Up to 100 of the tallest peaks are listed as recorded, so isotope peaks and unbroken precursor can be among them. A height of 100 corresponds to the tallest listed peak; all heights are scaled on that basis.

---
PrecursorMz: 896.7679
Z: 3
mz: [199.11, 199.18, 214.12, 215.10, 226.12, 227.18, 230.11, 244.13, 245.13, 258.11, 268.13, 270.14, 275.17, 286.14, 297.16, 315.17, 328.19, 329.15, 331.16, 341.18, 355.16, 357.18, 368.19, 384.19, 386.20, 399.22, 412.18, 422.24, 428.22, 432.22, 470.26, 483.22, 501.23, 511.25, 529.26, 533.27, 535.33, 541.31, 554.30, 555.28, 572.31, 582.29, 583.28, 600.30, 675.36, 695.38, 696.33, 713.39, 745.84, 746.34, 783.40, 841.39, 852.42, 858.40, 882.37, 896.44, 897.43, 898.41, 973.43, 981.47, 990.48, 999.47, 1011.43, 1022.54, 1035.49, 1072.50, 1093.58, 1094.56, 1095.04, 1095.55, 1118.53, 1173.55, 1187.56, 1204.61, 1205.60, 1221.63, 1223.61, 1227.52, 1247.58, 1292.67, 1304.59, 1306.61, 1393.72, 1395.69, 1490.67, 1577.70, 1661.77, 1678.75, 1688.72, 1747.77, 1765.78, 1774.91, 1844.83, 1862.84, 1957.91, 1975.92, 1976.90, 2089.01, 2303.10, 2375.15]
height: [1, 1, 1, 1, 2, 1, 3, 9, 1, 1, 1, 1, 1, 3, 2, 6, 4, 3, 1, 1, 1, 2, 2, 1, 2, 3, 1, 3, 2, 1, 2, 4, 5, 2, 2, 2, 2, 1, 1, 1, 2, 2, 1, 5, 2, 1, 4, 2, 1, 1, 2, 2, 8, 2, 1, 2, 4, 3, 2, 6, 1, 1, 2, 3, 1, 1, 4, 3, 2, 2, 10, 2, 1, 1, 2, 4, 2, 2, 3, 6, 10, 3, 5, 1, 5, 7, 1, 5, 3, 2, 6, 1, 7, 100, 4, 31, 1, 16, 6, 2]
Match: TAAAADVILPSTSWGEHEGVYTAADR
Chance of being right: 99%
Elemental formula: C117H178N32O41
Theoretical neutral mass: 2687.2827 Da
Explained intensity: 74%
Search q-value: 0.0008
Assigned peaks: y17 = 1862.84; y18 = 1975.92; y19 = 2089.01; y12 = 1304.59; y10 = 1118.53; b3 = 244.13; y8 = 852.42; y14 = 1577.70; y17-H2O = 1844.83; b4 = 315.17; y21 = 2303.10; y16 = 1765.78; y9 = 981.47; y15 = 1678.75; b6 = 501.23; b7 = 600.30; y13 = 1490.67; int(DVI) = 328.19; b6-H2O = 483.22; y18-H2O = 1957.91; y6 = 696.33; int(ADVI) = 399.22; int(AAAD) = 329.15; int(ADV) = 286.14; y11 = 1247.58; b8 = 713.39; b5 = 386.20; b7-H2O = 582.29; b4-H2O = 297.16; y5 = 533.27; b5-H2O = 368.19; b3-H2O = 226.12; int(AADV) = 357.18; a7 = 572.31; y16-H2O = 1747.77; b8-H2O = 695.38; int(IL-CO) = 199.18; y13^2 = 745.84; y22^2 = 1187.56; int(DV) = 215.10; int(AAA) = 214.12; b3 M+1 = 245.13; int(AAD) = 258.11; y4 = 432.22; int(IL) = 227.18

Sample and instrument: The sample material stems from Enterobacter cloacae. The sample: strain: ATCC 23355; material: cell lysate; extract: streptavidin enrichment of click-labelled proteins. Proteolysis: trypsin. Spectrometer: Q Exactive Plus. Fragments with a clear isotope pattern were recalculated as singly charged ions.